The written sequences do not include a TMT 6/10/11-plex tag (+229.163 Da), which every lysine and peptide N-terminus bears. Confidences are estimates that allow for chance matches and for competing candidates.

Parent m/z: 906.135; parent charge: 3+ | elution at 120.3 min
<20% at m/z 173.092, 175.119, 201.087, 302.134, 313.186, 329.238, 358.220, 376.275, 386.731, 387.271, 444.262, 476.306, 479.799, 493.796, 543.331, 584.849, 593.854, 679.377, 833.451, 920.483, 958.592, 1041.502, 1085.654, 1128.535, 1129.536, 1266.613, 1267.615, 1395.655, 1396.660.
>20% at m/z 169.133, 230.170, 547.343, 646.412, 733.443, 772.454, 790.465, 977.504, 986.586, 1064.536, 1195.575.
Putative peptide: VFAVSGPVVTAEAMSGSAM(ox)YELVR
Estimated probability: 0.98
Not ruled out: none found
Elemental formula: C117[13C]4H195N28[15N]O37S2
Theoretical neutral mass: 2715.3815 Da
Intensity explained: 82%
Bond coverage: 13 of 23
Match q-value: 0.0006
Protein match: V-type proton ATPase catalytic subunit A isoform 2 (Vha68-2, Q27331)
Order not fixed by the main ion series: P7-V8, T10-M14, G16-M19, Y20-E21, L22-V23
Marked peaks: 173.092 (int. TA), 175.119 (y(1)), 201.087 (int. AE), 230.170 (intact tag), 302.134 (int. TAE), 329.238 (b(1)), 387.271 (y(3)), 476.306 (b(2)), 547.343 (b(3)), 646.412 (b(4)), 679.377 (y(5)), 733.443 (b(5)), 772.454 (b(6)-H2O), 790.465 (b(6)), 833.451 (y(7)-CH4SO), 920.483 (y(8)-CH4SO), 958.592 (a(8)), 977.504 (y(9)-CH4SO), 986.586 (b(8)), 1041.502 (y(9)), 1064.536 (y(10)-CH4SO), 1085.654 (b(9)), 1128.535 (y(10)), 1129.536 (y(10) isotope), 1195.575 (y(11)-CH4SO), 1266.613 (y(12)-CH4SO), 1267.615 (y(12)-CH4SO isotope), 1395.655 (y(13)-CH4SO), 1396.660 (y(13)-CH4SO isotope)

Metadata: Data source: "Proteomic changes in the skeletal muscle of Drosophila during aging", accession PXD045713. The sample analysed here came from Drosophila melanogaster. The sample: run type: fraction series; strain: w1118; material: thorax (skeletal muscle), male; mixed conditions: age 1 week and 8 weeks; fraction: 7. The digest was prepared with trypsin. These are HCD spectra acquired on Orbitrap Fusion.